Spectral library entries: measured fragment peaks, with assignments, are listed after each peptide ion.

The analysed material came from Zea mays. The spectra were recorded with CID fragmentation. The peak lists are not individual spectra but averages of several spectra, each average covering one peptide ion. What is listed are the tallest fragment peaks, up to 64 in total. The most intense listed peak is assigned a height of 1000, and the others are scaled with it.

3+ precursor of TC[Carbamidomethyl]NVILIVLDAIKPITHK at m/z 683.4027
mass=262.080 | int=297 | ion=b2
mass=327.197 | int=134 | ion=internal NVI
mass=374.142 | int=117 | ion=internal C[Carbamidomethyl]NV
mass=376.121 | int=370 | ion=b3
mass=447.195 | int=239 | ion=a4
mass=475.189 | int=522 | ion=b4
mass=543.251 | int=143
mass=568.336 | int=141 | ion=y10²⁺
mass=571.245 | int=97 | ion=b5-NH3
mass=588.272 | int=197 | ion=b5
mass=595.347 | int=486 | ion=y5
mass=617.870 | int=212 | ion=y11²⁺
mass=649.710 | int=176 | ion=y17³⁺
mass=652.428 | int=126
mass=674.412 | int=393 | ion=y12²⁺
mass=677.722 | int=213 | ion=p-NH3³⁺
mass=701.356 | int=178 | ion=b6
mass=723.441 | int=355 | ion=y6
mass=730.952 | int=789 | ion=y13²⁺
mass=787.495 | int=1000 | ion=y14²⁺
mass=814.439 | int=128 | ion=b7
mass=836.524 | int=195 | ion=y7
mass=837.028 | int=320 | ion=y15²⁺
mass=837.528 | int=422 | ion=y15²⁺+i
mass=894.048 | int=805 | ion=y16²⁺
mass=907.559 | int=195 | ion=y8
mass=1022.585 | int=304 | ion=y9
mass=1135.671 | int=215 | ion=y10
mass=1234.737 | int=136 | ion=y11
P(correct): 0.99

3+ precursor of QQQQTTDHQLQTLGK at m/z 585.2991
mass=195.074 | int=254
mass=239.109 | int=211 | ion=b2-H2O
mass=269.115 | int=194
mass=368.162 | int=294 | ion=b3-NH3
mass=411.173 | int=252
mass=415.085 | int=263
mass=418.258 | int=597 | ion=y4
mass=424.176 | int=254
mass=457.254 | int=251
mass=475.196 | int=245 | ion=b8-H2O²⁺
mass=476.713 | int=218
mass=499.916 | int=287 | ion=y13³⁺
mass=521.662 | int=232
mass=523.606 | int=359
mass=534.580 | int=270
mass=537.268 | int=254
mass=544.665 | int=251
mass=546.305 | int=249 | ion=y5
mass=550.724 | int=261
mass=557.286 | int=289
mass=559.278 | int=307
mass=562.263 | int=525 | ion=y10-NH3²⁺
mass=562.587 | int=303
mass=568.932 | int=229
mass=570.795 | int=376 | ion=y10²⁺
mass=570.963 | int=214
mass=573.287 | int=220
mass=573.612 | int=249
mass=579.289 | int=1000 | ion=p-H2O³⁺
mass=596.334 | int=316
mass=621.316 | int=339 | ion=y11²⁺
mass=622.326 | int=412
mass=653.312 | int=260
mass=659.406 | int=285 | ion=y6
mass=659.800 | int=394 | ion=b11-H2O²⁺
mass=676.819 | int=296 | ion=y12-NH3²⁺
mass=677.334 | int=327
mass=677.846 | int=234
mass=710.835 | int=287 | ion=b12-NH3²⁺
mass=731.871 | int=554
mass=733.350 | int=296
mass=740.356 | int=256 | ion=y13-H2O²⁺
mass=740.862 | int=499 | ion=y13-NH3²⁺
mass=741.351 | int=350
mass=746.857 | int=276
mass=749.382 | int=581 | ion=y13²⁺
mass=749.867 | int=341
mass=750.374 | int=450
mass=778.364 | int=218
mass=779.852 | int=240
mass=787.459 | int=532 | ion=y7
mass=788.475 | int=249 | ion=y7+i
mass=795.375 | int=221 | ion=b14-H2O²⁺
mass=796.367 | int=354
mass=796.884 | int=258
mass=799.353 | int=349
mass=804.876 | int=225 | ion=y14-NH3²⁺
mass=812.359 | int=240 | ion=b7-H2O
mass=821.329 | int=298
mass=855.906 | int=263
mass=872.207 | int=205
mass=885.340 | int=198
mass=894.470 | int=194
mass=917.372 | int=209
P(correct): 0.99

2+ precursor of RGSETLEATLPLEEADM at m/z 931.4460
mass=330.121 | int=50 | ion=internal EEA
mass=445.144 | int=60 | ion=internal EEAD
mass=469.221 | int=114 | ion=internal PLEE
mass=540.261 | int=135 | ion=internal PLEEA
mass=581.259 | int=57
mass=594.193 | int=154 | ion=y5
mass=642.324 | int=66
mass=644.331 | int=81 | ion=b6
mass=655.284 | int=493 | ion=internal PLEEAD
mass=699.354 | int=161 | ion=b13²⁺
mass=763.874 | int=277 | ion=b14²⁺
mass=773.365 | int=224 | ion=b7
mass=777.366 | int=93
mass=799.898 | int=81
mass=804.331 | int=908 | ion=y7
mass=844.398 | int=134 | ion=b8
mass=845.416 | int=136 | ion=b8+i
mass=857.408 | int=47
mass=917.407 | int=123 | ion=y8
mass=921.927 | int=70
mass=922.931 | int=75 | ion=p-NH3²⁺
mass=926.883 | int=110
mass=927.437 | int=67 | ion=b9-H2O
mass=933.449 | int=145
mass=945.448 | int=206 | ion=b9
mass=1018.460 | int=62 | ion=y9
mass=1031.545 | int=60
mass=1040.526 | int=105 | ion=b10-H2O
mass=1058.530 | int=1000 | ion=b10
mass=1089.501 | int=55 | ion=y10
mass=1109.466 | int=26
mass=1183.569 | int=31
mass=1218.541 | int=30 | ion=y11
mass=1268.656 | int=98 | ion=b12
P(correct): 0.99

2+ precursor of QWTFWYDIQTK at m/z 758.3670
mass=287.145 | int=175 | ion=a2
mass=315.140 | int=97 | ion=b2
mass=371.168 | int=65
mass=376.213 | int=109 | ion=y3
mass=398.178 | int=73 | ion=b3-H2O
mass=399.159 | int=185 | ion=b3-NH3
mass=416.185 | int=104 | ion=b3
mass=489.295 | int=193 | ion=y4
mass=518.229 | int=91
mass=528.219 | int=149
mass=545.243 | int=131 | ion=b4-H2O
mass=546.226 | int=177 | ion=b4-NH3
mass=550.764 | int=82 | ion=y8²⁺
mass=563.253 | int=94 | ion=b4
mass=604.320 | int=247 | ion=y5
mass=689.335 | int=94
mass=705.315 | int=51
mass=724.339 | int=69
mass=731.322 | int=98 | ion=b5-H2O
mass=732.307 | int=206 | ion=b5-NH3
mass=740.352 | int=81
mass=740.851 | int=120
mass=741.343 | int=127
mass=749.352 | int=1000
mass=760.375 | int=76
mass=767.383 | int=868 | ion=y6
mass=814.430 | int=129
mass=895.392 | int=49
mass=907.434 | int=64
mass=953.461 | int=662 | ion=y7
mass=955.472 | int=117
mass=1009.414 | int=90 | ion=b7-H2O
mass=1010.405 | int=60 | ion=b7-H2O+i
mass=1100.531 | int=317 | ion=y8
mass=1201.572 | int=311 | ion=y9
P(correct): 0.99

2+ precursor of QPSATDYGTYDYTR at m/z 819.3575
mass=296.118 | int=139 | ion=b3-NH3
mass=367.154 | int=161 | ion=b4-NH3
mass=432.195 | int=412
mass=439.221 | int=132 | ion=y3
mass=450.190 | int=195
mass=468.201 | int=261 | ion=b5-NH3
mass=554.247 | int=214 | ion=y4
mass=565.217 | int=252
mass=579.265 | int=289
mass=583.226 | int=439 | ion=b6-NH3
mass=669.271 | int=921
mass=704.789 | int=528
mass=717.310 | int=327 | ion=y5
mass=746.291 | int=172 | ion=b7-NH3
mass=801.377 | int=159
mass=801.829 | int=252
mass=803.310 | int=125 | ion=b8-NH3
mass=809.873 | int=253
mass=810.383 | int=635
mass=810.871 | int=1000
mass=875.376 | int=899 | ion=y7
mass=1038.439 | int=365 | ion=y8
mass=1153.468 | int=307 | ion=y9
mass=1254.512 | int=160 | ion=y10
P(correct): 0.99

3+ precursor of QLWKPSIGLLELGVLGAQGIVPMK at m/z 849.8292
mass=375.201 | int=562 | ion=y3
mass=474.267 | int=326 | ion=y4
mass=624.851 | int=109 | ion=b11-NH3²⁺
mass=633.356 | int=343 | ion=b11²⁺
mass=644.373 | int=219 | ion=y6
mass=689.899 | int=248 | ion=b12²⁺
mass=710.401 | int=150
mass=718.410 | int=481 | ion=b13²⁺
mass=767.941 | int=303 | ion=b14²⁺
mass=772.432 | int=205 | ion=y7
mass=816.752 | int=303
mass=824.487 | int=201 | ion=b15²⁺
mass=843.464 | int=224 | ion=y8
mass=853.489 | int=152 | ion=b7
mass=869.417 | int=137
mass=900.485 | int=1000 | ion=y9
mass=953.045 | int=122
mass=981.053 | int=100 | ion=b19²⁺
mass=1013.568 | int=441 | ion=y10
mass=1023.586 | int=120 | ion=b9
mass=1037.593 | int=109 | ion=b20²⁺
mass=1087.128 | int=181 | ion=b21²⁺
mass=1169.662 | int=197 | ion=y12
P(correct): 0.99